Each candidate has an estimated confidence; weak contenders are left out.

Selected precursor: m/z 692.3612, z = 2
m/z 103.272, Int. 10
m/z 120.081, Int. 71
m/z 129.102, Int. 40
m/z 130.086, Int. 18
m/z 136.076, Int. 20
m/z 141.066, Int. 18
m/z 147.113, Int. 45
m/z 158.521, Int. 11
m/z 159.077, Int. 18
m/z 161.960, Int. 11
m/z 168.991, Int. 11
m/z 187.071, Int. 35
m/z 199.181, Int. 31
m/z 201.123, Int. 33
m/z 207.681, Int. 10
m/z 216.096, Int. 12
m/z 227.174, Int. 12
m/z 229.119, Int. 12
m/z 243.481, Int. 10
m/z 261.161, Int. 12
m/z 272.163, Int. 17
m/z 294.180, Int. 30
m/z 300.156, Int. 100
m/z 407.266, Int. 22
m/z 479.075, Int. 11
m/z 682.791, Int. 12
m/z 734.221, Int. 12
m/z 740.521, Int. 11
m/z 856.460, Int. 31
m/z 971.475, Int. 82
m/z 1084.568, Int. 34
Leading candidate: ADILDSTNFLFK - 0.99
Monoisotopic mass: 1382.7082 Da
Mass error: -0.2 ppm
Bonds covered: 7 of 11
From protein: ATP-dependent helicase/nuclease subunit A (addA, P23478)
Organism: Bacillus subtilis
Residues the ladder does not order: A1-D2, S6-F9
Labelled peaks:
| m/z | ion |
|---|---|
| 120.081 | immonium F |
| 129.102 | y1-H2O |
| 130.086 | y1-NH3 |
| 147.113 | y1 |
| 159.077 | a2 |
| 187.071 | b2 |
| 199.181 | int. IL-CO |
| 201.123 | int. DI-CO |
| 227.174 | int. IL |
| 229.119 | int. DI |
| 261.161 | int. FL |
| 272.163 | a3 |
| 294.180 | y2 |
| 300.156 | b3 |
| 407.266 | y3 |
| 856.460 | y7 |
| 971.475 | y8 |
| 1084.568 | y9 |

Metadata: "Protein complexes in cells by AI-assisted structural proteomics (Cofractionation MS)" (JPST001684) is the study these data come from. Sample: Bacillus subtilis subsp. subtilis str. 168. The sample was digested using trypsin. Instrument: Q Exactive.